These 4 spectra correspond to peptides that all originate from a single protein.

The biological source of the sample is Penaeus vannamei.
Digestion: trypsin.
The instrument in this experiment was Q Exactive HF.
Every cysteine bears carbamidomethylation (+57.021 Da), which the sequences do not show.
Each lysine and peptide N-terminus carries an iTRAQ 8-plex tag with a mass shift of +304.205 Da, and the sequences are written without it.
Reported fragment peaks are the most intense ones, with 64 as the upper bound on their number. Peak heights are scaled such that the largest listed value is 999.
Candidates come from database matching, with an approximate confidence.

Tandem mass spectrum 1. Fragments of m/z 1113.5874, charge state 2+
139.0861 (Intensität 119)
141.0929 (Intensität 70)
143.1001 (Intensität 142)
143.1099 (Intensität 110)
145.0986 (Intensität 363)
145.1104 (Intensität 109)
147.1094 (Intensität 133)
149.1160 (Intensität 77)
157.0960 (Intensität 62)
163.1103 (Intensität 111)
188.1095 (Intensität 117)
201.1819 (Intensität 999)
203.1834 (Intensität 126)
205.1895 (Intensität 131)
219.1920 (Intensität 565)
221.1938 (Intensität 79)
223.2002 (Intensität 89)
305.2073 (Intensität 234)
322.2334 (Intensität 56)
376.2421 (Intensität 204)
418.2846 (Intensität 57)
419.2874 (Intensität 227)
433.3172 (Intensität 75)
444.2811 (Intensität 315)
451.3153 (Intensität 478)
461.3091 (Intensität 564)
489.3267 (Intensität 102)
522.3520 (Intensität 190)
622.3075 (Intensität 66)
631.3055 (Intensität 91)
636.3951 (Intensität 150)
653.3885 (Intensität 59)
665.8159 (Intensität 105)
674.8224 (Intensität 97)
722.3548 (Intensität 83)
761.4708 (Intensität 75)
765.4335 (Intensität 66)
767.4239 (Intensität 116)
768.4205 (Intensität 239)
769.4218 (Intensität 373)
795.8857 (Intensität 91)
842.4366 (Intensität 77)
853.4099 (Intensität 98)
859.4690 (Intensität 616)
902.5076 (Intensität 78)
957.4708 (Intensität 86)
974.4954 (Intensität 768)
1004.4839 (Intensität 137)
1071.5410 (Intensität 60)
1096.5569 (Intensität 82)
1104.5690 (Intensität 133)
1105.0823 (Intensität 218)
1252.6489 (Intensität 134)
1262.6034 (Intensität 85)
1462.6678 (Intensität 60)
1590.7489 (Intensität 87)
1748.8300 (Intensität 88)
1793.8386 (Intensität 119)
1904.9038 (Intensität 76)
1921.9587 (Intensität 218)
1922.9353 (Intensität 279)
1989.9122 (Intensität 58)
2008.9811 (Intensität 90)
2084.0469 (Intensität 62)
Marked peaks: 451.3153 = y_1+ +K; 522.3520 = y_2+ +A; 636.3951 = y_3+ +N; 765.4335 = y_4+ +E; 1252.6489 = y_9+; 461.3091 = b_1+ +R; 859.4690 = b_4+ +PWD; 974.4954 = b_5+ +D; 631.3055 = b_8++ +GTE; 674.8224 = b_9++ +S; 1590.7489 = b_11+ +LE; 795.8857 = b_11++; 1748.8300 = y_13-NH3+; 842.4366 = b_4-NH3+; 957.4708 = b_5-NH3+; 622.3075 = b_8-H2O++; 665.8159 = b_9-H2O++; 722.3548 = b_10-H2O++; 433.3172 = a_1+; 1104.5690 = prec-H2O++
Match: RPWDDGTESLENAK - secure

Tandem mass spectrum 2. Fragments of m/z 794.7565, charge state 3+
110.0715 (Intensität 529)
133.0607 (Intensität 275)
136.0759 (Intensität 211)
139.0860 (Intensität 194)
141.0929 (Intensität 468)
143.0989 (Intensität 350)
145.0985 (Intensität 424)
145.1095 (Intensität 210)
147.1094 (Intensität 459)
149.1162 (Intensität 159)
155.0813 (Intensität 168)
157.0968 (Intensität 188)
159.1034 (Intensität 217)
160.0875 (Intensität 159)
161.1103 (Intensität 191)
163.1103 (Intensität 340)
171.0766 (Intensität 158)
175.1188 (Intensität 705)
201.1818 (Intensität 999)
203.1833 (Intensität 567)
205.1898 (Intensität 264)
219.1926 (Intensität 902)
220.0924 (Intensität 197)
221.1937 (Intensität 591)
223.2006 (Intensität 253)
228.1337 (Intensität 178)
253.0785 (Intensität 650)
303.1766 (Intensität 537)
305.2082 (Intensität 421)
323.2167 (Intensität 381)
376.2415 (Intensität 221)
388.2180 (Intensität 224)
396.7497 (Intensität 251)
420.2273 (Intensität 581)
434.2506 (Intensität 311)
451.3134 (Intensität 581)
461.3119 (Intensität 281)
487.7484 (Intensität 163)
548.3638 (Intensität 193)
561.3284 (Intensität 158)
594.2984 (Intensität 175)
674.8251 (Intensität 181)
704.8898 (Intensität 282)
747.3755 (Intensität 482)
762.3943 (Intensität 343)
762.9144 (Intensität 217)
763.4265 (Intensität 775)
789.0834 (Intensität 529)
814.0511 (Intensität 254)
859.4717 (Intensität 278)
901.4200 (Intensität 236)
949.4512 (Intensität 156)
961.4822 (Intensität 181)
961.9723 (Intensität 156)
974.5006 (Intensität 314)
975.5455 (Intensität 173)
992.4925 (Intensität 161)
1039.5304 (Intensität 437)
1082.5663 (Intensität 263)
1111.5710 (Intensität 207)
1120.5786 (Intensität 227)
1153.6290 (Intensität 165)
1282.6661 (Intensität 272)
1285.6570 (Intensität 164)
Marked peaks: 175.1188 = y_1+ +R; 396.7497 = y_4++ +NAK; 561.3284 = y_7++ +SLE; 704.8898 = y_10++ +GTE; 762.3943 = y_11++ +D; 961.4822 = y_14++ +PWD; 461.3119 = b_1+ +R; 859.4717 = b_4+ +PWD; 974.5006 = b_5+ +D; 487.7484 = b_5++; 674.8251 = b_9++; 789.0834 = prec-NH3+++
Match: RPWDDGTESLENAKR - secure

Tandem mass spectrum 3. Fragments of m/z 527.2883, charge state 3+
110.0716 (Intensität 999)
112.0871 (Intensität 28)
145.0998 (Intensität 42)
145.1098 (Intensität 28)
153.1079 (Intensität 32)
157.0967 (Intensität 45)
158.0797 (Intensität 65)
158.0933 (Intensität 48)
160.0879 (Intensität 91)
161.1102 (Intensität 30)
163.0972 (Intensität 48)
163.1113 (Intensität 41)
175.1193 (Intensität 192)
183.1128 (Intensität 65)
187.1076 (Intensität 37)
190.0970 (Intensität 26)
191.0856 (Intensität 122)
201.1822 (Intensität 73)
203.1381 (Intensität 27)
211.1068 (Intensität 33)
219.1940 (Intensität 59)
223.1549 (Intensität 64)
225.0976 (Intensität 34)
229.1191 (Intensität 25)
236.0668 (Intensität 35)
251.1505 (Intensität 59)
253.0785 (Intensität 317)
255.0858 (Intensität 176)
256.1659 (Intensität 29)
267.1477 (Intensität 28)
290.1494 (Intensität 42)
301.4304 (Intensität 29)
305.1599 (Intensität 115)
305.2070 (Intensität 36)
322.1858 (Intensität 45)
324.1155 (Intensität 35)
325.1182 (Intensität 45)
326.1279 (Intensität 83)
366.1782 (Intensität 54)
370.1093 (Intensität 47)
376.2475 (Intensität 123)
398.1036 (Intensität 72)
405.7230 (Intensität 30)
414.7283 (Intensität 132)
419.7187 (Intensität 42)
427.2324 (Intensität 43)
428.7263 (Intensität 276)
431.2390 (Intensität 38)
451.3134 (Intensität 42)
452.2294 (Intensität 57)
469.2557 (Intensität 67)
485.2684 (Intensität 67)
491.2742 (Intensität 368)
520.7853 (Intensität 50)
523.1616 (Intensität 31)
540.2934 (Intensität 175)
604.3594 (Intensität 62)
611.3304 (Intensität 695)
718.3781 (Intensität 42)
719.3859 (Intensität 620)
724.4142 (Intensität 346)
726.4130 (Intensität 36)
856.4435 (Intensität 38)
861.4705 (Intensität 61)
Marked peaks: 175.1193 = y_1+ +R; 322.1858 = y_2+ +F; 469.2557 = y_3+ +F; 540.2934 = y_4+ +A; 611.3304 = y_5+ +A; 724.4142 = y_6+ +L; 861.4705 = y_7+ +H; 431.2390 = y_7++; 376.2475 = b_1+ +A; 491.2742 = b_2+ +D; 604.3594 = b_3+ +L; 719.3859 = b_4+ +D; 856.4435 = b_5+ +H; 428.7263 = b_5++; 485.2684 = b_6++ +L; 520.7853 = b_7++ +A; 158.0933 = y_1-NH3+; 305.1599 = y_2-NH3+; 452.2294 = y_3-NH3+; 419.7187 = b_5-H2O++; 223.1549 = internal HL-CO; 229.1191 = internal DL; 251.1505 = internal HL; 256.1659 = internal LAA; 290.1494 = internal AAF; 366.1782 = internal LDH; 110.0716 = immonium H; 112.0871 = immonium R-NH3
Match: ADLDHLAAFFR - secure

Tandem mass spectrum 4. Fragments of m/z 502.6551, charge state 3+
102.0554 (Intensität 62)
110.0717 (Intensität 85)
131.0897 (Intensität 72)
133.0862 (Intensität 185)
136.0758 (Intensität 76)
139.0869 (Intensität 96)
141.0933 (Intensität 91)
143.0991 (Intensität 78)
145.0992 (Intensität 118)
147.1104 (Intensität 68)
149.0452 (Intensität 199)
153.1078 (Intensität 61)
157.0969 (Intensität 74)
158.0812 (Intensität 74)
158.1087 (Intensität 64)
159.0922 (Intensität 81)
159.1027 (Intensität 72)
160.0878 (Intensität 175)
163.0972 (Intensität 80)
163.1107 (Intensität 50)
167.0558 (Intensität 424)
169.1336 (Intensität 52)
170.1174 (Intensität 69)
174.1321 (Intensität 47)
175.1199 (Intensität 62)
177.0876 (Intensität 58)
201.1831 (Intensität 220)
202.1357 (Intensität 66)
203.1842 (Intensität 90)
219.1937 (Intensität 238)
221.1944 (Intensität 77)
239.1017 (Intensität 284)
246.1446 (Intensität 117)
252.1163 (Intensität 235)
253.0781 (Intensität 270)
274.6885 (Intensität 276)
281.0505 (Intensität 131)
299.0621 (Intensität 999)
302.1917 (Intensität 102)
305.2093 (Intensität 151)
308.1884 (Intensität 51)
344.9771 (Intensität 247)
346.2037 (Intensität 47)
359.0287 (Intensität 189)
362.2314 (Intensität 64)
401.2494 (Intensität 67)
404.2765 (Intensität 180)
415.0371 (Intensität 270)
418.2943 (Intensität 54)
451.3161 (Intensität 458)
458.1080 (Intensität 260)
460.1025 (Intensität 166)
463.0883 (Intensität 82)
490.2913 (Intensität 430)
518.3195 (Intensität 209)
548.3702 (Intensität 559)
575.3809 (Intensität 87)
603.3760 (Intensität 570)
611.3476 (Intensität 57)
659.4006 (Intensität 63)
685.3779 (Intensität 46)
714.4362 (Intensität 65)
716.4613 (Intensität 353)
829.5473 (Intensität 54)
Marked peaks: 451.3161 = y_1+ +K; 548.3702 = y_2+ +P; 274.6885 = y_2++; 362.2314 = b_1+ +G; 490.2913 = b_2+ +Q; 603.3760 = b_3+ +L; 716.4613 = b_4+ +L; 829.5473 = b_5+ +I; 659.4006 = y_3-H2O+; 575.3809 = a_3+; 102.0554 = immonium E; 305.2093 = whole tag
Match: GQLLIEPK - secure

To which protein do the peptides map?
Xylose isomerase (C7M84_007987, A0A3R7PJ76).

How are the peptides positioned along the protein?
RPWDDGTESLENAK (321-334), RPWDDGTESLENAKR (321-335), ADLDHLAAFFR (474-484), GQLLIEPK (497-504).

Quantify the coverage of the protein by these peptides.
34 of 630 residues; coverage 5%.